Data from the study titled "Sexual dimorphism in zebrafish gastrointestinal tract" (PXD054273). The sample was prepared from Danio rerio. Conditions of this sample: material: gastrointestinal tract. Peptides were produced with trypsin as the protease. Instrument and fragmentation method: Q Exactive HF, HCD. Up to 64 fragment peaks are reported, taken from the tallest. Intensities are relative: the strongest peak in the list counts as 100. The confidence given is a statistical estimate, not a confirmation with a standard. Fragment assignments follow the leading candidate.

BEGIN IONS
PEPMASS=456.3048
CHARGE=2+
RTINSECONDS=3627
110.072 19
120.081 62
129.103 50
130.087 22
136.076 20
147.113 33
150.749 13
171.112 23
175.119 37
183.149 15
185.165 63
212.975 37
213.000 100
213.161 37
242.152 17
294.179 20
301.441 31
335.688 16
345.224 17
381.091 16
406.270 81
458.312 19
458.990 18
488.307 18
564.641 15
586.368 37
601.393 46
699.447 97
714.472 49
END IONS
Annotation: 175.119: y1+; 345.224: y3+; 458.312: y4+; 586.368: y5+; 699.447: y6+; 213.161: b2+; 185.165: a2+
Plausible peptides:
1) LVLQLGLR (99%)
PTMs: none | Elemental formula: C42H78N12O10 | Calculated monoisotopic mass: 910.5964 Da | Mass error: -1.5 ppm | Backbone bonds with an ion: 5 of 7 | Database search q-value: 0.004 | Protein match: Serine/threonine-protein kinase VRK1 (vrk1, Q7ZUS1) | Observed mass: 910.595 Da